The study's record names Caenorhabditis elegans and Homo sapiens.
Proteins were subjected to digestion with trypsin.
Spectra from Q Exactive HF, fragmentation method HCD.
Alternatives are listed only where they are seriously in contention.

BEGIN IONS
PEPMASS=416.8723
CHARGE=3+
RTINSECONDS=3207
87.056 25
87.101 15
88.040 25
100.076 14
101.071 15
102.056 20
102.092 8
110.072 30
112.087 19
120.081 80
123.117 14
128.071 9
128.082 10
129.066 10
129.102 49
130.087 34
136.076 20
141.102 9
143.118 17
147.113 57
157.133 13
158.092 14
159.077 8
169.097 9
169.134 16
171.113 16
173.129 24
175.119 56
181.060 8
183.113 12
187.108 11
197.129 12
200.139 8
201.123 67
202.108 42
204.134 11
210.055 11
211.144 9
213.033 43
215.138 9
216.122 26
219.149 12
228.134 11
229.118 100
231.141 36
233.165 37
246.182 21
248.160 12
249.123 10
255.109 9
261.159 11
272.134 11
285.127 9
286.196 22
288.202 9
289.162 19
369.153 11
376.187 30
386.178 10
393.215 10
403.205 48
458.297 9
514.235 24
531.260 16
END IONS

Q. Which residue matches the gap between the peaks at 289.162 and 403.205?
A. A difference of 114.043 is observed; it matches asparagine (N), residue mass 114.043.

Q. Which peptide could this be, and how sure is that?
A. VEFINDQNNR
Probability: 0.99
Alternatives: none

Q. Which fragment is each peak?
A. b2 at 229.12, Imm-F at 120.08, a2 at 201.12, y1 at 175.12, y3 at 403.21, y3^2+ at 202.11, b3 at 376.19, Imm-N at 87.06, Imm-D at 88.04, y4-17 at 514.24, Imm-E at 102.06, y2 at 289.16, Imm-R-17 at 112.09, y4 at 531.26, Imm-Q at 101.07, y1-17 at 158.09, y2-17 at 272.13, y3-17 at 386.18

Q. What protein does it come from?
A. Small ribosomal subunit protein eS28 (rps-28, Q95Y04, Caenorhabditis elegans), residues 27 to 36.